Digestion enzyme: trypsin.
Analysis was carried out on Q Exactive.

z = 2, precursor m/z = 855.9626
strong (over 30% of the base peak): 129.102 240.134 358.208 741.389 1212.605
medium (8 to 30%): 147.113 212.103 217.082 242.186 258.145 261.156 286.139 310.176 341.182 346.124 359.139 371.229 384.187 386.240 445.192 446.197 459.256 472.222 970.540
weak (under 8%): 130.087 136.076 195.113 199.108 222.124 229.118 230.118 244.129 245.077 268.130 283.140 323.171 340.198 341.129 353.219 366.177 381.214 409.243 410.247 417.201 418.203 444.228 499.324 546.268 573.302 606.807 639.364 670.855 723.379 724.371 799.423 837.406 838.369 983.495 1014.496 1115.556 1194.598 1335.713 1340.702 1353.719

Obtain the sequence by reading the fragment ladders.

The precursor appears at m/z 855.9626 with charge 2+; its neutral mass is 1709.911 Da.

y ladder, read from the C-terminal end, beginning with water plus a proton (19.018):
y1 147.113: +128.095 = K
y2 261.156: +114.043 = N
y3 358.208: +97.052 = P
y4 459.256: +101.048 = T
y5 573.302: +114.046 = N
y7 741.389: +168.087 = maybe A + P; order not shown
y9 1014.496: +273.107 = maybe C(+57.02) + L/I, or S + W; order not shown
y10 1115.556: +101.060 = T
y11 1212.605: +97.049 = P
y12 1340.702: +128.097 = K
Gap between the last y ion and the whole peptide (MH+): 370.22 = an unresolved gap

The b ions, taken from the N-terminus, build up from a proton (1.007):
b2 242.186: +241.179 = maybe K + L/I; order not shown
b3 371.229: +129.043 = E
b4 499.324: +128.095 = K
b ion 970.540: +471.216 = an unresolved gap
b ion 1353.719: +383.179 = an unresolved gap
Gap from the last b ion to MH+ - H2O: 339.19 = an unresolved gap

Partial sequence: (241.179 Da)EKPT(273.107 Da)(168.087 Da)NTPNK.

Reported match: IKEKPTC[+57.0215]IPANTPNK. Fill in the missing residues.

241.179: IK, 241.179 by calculation
273.107: C[+57.0215]I, 273.115 by calculation
168.087: PA, 168.090 by calculation
The peptide's calculated mass is 1709.913 Da.

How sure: 0.99
Peak identities: 129.10 = y(1)-H2O+; 240.13 = int(KE-H2O); 741.39 = y(7)+; 1212.61 = y(11)+; 358.21 = y(3)+; 371.23 = b(3)+; 242.19 = b(2)+; 472.22 = int(PTC[+57.0215]I); 386.24 = int(KEK); 147.11 = y(1)+; 359.14 = int(PTC[+57.0215]); 970.54 = b(8)+; 212.10 = int(PN); 384.19 = int(PANT); 258.15 = int(KE); 459.26 = y(4)+; 261.16 = y(2)+; 341.18 = y(3)-NH3+; 670.86 = y(12)++; 353.22 = b(3)-H2O+; 723.38 = y(7)-H2O+; 499.32 = b(4)+; 573.30 = y(5)+; 283.14 = int(PAN); 1194.60 = y(11)-H2O+; 1014.50 = y(9)+; 130.09 = y(1)-NH3+; 341.13 = int(PTC[+57.0215]-H2O); 340.20 = y(3)-H2O+; 1353.72 = b(12)+; 1340.70 = y(12)+; 606.81 = y(11)++; 799.42 = y(14)++; 1115.56 = y(10)+; 244.13 = y(2)-NH3+; 1335.71 = b(12)-H2O+; 199.11 = int(PT)